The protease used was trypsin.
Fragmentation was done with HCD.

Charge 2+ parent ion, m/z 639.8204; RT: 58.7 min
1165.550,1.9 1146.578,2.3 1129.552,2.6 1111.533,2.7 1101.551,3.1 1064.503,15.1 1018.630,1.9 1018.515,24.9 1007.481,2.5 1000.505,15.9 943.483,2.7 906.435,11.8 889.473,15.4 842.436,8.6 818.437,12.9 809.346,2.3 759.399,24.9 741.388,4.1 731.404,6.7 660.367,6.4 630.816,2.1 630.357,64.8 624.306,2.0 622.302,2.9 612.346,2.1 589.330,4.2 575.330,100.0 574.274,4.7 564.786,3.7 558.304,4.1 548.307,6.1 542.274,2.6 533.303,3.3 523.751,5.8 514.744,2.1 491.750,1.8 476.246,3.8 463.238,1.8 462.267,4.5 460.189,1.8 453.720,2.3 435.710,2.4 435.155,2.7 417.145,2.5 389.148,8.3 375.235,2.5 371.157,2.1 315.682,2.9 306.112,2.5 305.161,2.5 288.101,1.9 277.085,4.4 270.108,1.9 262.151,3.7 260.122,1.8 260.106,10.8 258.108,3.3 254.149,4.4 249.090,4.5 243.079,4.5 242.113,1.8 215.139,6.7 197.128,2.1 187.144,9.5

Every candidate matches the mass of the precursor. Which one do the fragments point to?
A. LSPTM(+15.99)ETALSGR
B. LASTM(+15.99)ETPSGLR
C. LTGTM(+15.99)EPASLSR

Option C: LTGTM(+15.99)EPASLSR. Looking at matched b and y ions, we get 1 for A, 7 for B and 13 for C.

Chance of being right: 99%
Ion assignments:
a2 187.144
b2-H2O 197.128
b2 215.139
internal TGT-H2O 242.113
b3-H2O 254.149
internal TGT 260.122
y2 262.151
internal GTM(+15.99)-H2O 288.101
internal GTM(+15.99) 306.112
y6++ 315.682
y3 375.235
internal GTM(+15.99)E 435.155
y8++ 453.720
y4 462.267
y10-H2O++ 523.751
y5 533.303
y11-H2O++ 574.274
y6-H2O 612.346
y6 630.357
precursor-H2O++ 630.816
y7-H2O 741.388
y7 759.399
y8-CH4SO 842.436
y8 906.435
y9-CH4SO 943.483
y10-CH4SO 1000.505
y9 1007.481
y10 1064.503
y11-CH4SO 1101.551
y11 1165.550